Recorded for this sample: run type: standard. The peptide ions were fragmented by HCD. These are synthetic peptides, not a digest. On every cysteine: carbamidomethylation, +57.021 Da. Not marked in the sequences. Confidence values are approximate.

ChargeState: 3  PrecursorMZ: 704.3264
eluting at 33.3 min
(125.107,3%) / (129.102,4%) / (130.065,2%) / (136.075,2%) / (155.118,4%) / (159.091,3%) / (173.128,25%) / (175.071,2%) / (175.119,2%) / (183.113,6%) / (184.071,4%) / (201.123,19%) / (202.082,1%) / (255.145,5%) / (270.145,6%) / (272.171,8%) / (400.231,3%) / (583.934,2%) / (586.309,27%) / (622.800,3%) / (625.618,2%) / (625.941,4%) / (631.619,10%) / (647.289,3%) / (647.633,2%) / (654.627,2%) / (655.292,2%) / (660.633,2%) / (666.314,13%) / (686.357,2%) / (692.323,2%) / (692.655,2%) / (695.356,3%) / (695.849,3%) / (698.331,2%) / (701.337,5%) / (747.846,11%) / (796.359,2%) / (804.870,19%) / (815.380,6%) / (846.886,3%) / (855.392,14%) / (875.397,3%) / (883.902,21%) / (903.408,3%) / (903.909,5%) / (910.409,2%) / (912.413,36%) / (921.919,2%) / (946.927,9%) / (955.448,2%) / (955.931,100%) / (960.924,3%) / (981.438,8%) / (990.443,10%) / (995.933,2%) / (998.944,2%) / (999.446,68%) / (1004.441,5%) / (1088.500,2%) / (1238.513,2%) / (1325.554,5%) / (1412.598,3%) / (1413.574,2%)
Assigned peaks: y1 +R 175.12, y2 +P 272.17, y3 +Q 400.23, y4 +W 586.31, y5 +D 701.34, y6 +N 815.38, y8 +SW 1088.50, y9^2+ +R 622.80, y10^2+ +S 666.31, y11^2+ +Y 747.85, y12^2+ +N 804.87, y13^2+ +T 855.39, y14^2+ +G 883.90, y15^2+ +G 912.41, y16^2+ +S 955.93, y17^2+ +S 999.45, b2 +LS 201.12, y2-NH3 255.15, y12-NH3^2+ 796.36, y13-NH3^2+ 846.89, y14-NH3^2+ 875.40, y15-H2O^2+ 903.41, y15-NH3^2+ 903.91, y16-H2O^2+ 946.93, y17-H2O^2+ 990.44, b2-H2O 183.11, b3-H2O 270.15, a2 173.13, precursor-H2O^3+ 698.33, int. SS 175.07, int. SGG-H2O 184.07, int. SGG 202.08, immonium Y 136.08, immonium W 159.09
Potential peptides:
  LSSGGTNYSRSWNDWQPR (99%)
Chemical formula: C91H131N29O30
Calculated monoisotopic mass: 2109.9617 Da
Precursor mass error: -2.0 ppm
Explained intensity: 83%
Order taken from the database: S11-W12